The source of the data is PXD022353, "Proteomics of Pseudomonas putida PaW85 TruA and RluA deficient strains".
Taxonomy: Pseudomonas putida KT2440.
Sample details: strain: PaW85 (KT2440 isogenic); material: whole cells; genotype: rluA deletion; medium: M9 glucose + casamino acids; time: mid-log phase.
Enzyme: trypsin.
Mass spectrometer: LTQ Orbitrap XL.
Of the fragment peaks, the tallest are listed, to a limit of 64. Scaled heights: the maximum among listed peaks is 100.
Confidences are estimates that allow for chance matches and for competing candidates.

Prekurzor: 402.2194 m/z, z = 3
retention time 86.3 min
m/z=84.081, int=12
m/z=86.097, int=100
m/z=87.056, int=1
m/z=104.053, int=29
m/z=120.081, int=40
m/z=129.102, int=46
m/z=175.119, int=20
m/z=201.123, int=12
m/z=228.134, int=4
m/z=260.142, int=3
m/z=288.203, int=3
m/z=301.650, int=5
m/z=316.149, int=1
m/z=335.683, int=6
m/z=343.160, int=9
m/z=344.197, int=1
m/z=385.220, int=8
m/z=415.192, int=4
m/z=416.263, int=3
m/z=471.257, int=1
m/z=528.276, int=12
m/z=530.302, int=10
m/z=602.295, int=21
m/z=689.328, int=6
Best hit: EREIFNQIR
Match probability: 50%
Runners-up: EREIFNQLR (50%)
Peak assignments (top candidate): Imm-L/I = 86.10, Imm-N = 87.06, Imm-F = 120.08, y1 = 175.12, y2 = 288.20, b3 = 415.19, y3 = 416.26, b4 = 528.28, y4 = 530.30